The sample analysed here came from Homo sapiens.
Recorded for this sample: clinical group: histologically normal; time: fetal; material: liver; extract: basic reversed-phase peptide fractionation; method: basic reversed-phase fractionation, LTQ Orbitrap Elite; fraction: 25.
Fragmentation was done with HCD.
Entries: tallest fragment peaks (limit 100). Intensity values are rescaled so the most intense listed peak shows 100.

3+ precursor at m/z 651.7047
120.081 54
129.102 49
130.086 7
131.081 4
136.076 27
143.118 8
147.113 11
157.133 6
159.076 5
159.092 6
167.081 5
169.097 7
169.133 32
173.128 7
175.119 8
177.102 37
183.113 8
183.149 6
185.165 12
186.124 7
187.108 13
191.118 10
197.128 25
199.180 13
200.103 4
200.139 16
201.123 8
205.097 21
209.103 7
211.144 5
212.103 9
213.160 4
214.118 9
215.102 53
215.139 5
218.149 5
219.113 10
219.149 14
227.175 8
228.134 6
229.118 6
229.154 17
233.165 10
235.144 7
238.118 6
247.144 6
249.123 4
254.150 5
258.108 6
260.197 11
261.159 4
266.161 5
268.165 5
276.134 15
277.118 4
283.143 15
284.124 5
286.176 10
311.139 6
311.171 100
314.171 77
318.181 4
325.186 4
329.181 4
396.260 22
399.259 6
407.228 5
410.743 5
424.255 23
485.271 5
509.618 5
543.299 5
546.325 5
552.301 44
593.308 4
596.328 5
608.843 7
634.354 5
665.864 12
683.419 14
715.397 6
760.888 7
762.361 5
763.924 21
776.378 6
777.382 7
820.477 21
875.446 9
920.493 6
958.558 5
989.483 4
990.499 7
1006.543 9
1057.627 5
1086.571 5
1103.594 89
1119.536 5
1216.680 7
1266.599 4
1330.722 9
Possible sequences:
- VDVIPVNLPGEHGQRLPI, probability 99%
PTMs: none
Molecular formula: C88H145N25O25
Monoisotopic mass: 1952.0843 Da
Intensity explained: 43%
Bond coverage: 11 of 17
Source protein: Fibronectin (FN1, P02751)
Residues the ladder does not order: V1-D2, G10-E11, G13-L16, P17-I18
Peak identities: 229.154 is y2 | 683.419 is y6 | 820.477 is y7 | 410.743 is y7++ | 1006.543 is y9 | 1103.594 is y10 | 552.301 is y10++ | 1216.680 is y11 | 608.843 is y11++ | 1330.722 is y12 | 665.864 is y12++ | 715.397 is y13++ | 763.924 is y14++ | 215.102 is b2 | 314.171 is b3 | 211.144 is y2-H2O | 1086.571 is y10-NH3 | 543.299 is y10-H2O++ | 187.108 is a2 | 286.176 is a3 | 268.165 is internal LPG | 284.124 is internal PGE | 311.171 is internal PVN | 325.186 is internal NLP | 424.255 is internal IPVN